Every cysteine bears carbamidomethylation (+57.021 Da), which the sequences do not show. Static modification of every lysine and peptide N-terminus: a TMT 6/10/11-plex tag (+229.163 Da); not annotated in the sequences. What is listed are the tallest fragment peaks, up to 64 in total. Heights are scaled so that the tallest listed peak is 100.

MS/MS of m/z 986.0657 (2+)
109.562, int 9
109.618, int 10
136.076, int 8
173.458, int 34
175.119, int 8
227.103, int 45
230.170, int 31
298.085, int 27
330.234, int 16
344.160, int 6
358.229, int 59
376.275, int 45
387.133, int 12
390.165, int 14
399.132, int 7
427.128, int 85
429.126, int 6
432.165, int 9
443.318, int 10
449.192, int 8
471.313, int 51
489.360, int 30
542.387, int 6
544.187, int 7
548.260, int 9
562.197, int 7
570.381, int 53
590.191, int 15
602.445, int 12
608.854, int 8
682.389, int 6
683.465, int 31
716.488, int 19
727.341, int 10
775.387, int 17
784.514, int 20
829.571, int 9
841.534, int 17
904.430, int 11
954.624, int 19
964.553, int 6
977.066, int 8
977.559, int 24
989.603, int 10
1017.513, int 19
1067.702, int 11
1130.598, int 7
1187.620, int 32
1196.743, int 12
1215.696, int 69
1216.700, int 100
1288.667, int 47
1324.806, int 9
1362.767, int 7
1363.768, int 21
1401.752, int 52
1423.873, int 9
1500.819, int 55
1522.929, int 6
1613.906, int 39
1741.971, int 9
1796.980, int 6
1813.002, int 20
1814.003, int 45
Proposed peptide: QIVLTGILEQVVNCR (very strong, 99%)
Modified residues: only the fixed ones
Calculated mass: 1970.1186 Da
Precursor mass error: -0.9 ppm
Intensity explained: 49%
Bonds covered: 13 of 14
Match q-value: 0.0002
Protein: Vacuolar protein sorting-associated protein 35 (VPS35, Q96QK1)
Precursor neutral mass: 1970.117 Da
Residues the ladder does not order: N13-C14
Explained peaks:
175.12  y1 +R
449.19  y3 +NC
548.26  y4 +V
775.39  y6 +QV
904.43  y7 +E
1017.51  y8 +L
1130.60  y9 +I
1187.62  y10 +G
1288.67  y11 +T
1401.75  y12 +L
1500.82  y13 +V
1613.91  y14 +I
358.23  b1 +Q
471.31  b2 +I
570.38  b3 +V
683.47  b4 +L
784.51  b5 +T
841.53  b6 +G
954.62  b7 +I
1067.70  b8 +L
1196.74  b9 +E
1324.81  b10 +Q
1423.87  b11 +V
1522.93  b12 +V
432.17  y3-NH3
330.23  a1
443.32  a2
542.39  a3
977.07  prec-H2O^2
977.56  prec-NH3^2
230.17  cleaved tag

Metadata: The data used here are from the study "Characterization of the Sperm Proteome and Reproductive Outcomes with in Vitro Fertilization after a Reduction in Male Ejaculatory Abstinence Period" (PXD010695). In terms of species, the sample is from Homo sapiens. Sample conditions: material: sperm from semen; clinical group: normal. The protease here was trypsin. Spectra from Orbitrap Fusion, fragmentation method HCD.